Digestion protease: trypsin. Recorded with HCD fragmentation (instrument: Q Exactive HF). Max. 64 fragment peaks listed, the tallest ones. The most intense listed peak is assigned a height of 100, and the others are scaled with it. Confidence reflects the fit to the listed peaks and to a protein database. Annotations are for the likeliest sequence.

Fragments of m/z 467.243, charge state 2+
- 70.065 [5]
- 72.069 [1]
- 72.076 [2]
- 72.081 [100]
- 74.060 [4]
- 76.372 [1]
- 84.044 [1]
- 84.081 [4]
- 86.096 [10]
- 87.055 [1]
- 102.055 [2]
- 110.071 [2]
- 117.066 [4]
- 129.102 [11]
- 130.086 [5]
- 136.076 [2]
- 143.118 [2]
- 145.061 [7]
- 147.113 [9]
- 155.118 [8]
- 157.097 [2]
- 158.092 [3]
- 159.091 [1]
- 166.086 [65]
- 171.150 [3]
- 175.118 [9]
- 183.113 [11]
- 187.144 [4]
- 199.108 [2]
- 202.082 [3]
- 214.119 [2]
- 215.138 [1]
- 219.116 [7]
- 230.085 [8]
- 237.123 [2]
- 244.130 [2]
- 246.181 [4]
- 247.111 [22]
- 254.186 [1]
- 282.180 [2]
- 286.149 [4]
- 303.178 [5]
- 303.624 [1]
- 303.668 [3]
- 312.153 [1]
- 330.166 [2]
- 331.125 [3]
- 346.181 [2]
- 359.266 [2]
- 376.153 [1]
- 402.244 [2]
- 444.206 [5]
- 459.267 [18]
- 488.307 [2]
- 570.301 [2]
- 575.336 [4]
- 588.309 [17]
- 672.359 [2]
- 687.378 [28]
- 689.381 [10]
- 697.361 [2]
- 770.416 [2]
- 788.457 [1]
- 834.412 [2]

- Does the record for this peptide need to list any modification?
  Yes. Modification(s): oxidation on M2.

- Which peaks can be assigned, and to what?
  72.08: imm. V
84.04: imm. E-H2O
102.06: imm. E
129.10: internal GV-CO
157.10: internal GV
158.09: y(1)-NH3
175.12: y(1)
183.11: b(2)-CH4SO
214.12: internal GVG
219.12: a(2)
247.11: b(2)
282.18: b(3)-CH4SO
286.15: y(3)-NH3
303.18: y(3)
346.18: b(3)
376.15: internal M[Oxidation]VE
402.24: y(4)
459.27: y(5)
570.30: y(6)-H2O
588.31: y(6)
687.38: y(7)
770.42: y(8)-CH4SO
834.41: y(8)

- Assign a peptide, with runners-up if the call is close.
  {"VM[Oxidation]VEGVGAR": "almost certain"}